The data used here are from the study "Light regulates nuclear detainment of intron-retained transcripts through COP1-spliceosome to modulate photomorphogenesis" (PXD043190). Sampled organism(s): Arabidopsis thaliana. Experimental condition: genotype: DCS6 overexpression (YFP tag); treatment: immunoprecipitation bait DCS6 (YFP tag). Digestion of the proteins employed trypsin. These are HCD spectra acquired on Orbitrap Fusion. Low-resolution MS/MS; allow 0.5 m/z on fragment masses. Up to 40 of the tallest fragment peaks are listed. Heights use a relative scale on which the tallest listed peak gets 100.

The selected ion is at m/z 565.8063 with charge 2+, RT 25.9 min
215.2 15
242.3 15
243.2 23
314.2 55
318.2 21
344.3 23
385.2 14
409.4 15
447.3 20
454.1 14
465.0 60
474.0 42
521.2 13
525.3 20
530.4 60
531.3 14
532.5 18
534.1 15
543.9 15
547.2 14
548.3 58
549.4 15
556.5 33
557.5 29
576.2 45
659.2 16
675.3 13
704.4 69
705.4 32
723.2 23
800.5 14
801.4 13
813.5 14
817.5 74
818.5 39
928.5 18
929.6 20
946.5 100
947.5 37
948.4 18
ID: ALELKEEGNK
ID confidence: high, 99%
Competing matches: none in contention
Mods: none
Formula: C48H83N13O18
Calculated monoisotopic mass: 1129.5979 Da
Error: +0.1 ppm
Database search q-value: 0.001
Peaks accounted for:
- 243.2: y2-H2O
- 314.2: b3
- 318.2: y3
- 409.4: b4-H2O or y7++
- 447.3: y4
- 474.0: y8++
- 530.4: y9++
- 556.5: precursor-H2O++
- 576.2: y5
- 704.4: y6
- 705.4: y6 iso1
- 800.5: y7-NH3
- 813.5: b7
- 817.5: y7
- 818.5: y7 iso1
- 928.5: y8-H2O
- 946.5: y8
- 947.5: y8 iso1